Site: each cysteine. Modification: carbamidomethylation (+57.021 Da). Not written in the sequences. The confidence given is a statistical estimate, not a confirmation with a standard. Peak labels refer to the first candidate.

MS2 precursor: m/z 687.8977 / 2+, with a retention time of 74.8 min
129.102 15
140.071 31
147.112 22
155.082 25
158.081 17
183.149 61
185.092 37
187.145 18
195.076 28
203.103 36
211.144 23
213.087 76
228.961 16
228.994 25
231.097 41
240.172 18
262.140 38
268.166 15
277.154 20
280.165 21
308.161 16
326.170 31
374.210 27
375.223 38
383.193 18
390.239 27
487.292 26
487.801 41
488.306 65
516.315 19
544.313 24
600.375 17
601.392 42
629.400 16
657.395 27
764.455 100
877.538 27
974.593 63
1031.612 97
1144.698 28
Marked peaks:
mz,ion
147.112,y1 +K
262.140,y2 +D
375.223,y3 +L
488.306,y4 +L
601.392,y5 +L
764.455,y6 +Y
877.538,y7 +I
974.593,y8 +P
487.801,y8++
1031.612,y9 +G
516.315,y9++
1144.698,y10 +L
231.097,b2 +ET
129.102,y1-H2O
213.087,b2-H2O
326.170,b3-H2O
383.193,b4-H2O
203.103,a2
155.082,internal-GP
183.149,internal-PI-CO
211.144,internal-PI
268.166,internal-LGP
277.154,internal-IY
374.210,internal-PIY
390.239,internal-IYL
487.292,internal-PIYL
600.375,internal-PIYLL
Top candidate: ETLGPIYLLLDK
Assignment confidence: 99%
Modified residues: none | Theoretical neutral mass: 1373.7806 Da | Error: +0.2 ppm | Explained intensity: 78% | Cleavages seen: 10 of 11 | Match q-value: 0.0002

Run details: Recorded for this sample: organism: Metallosphaera javensis; material: whole cells; treatment: none (host monoculture). The peptides result from digestion with trypsin. MS instrument: Orbitrap Exploris 480 | fragmentation: HCD.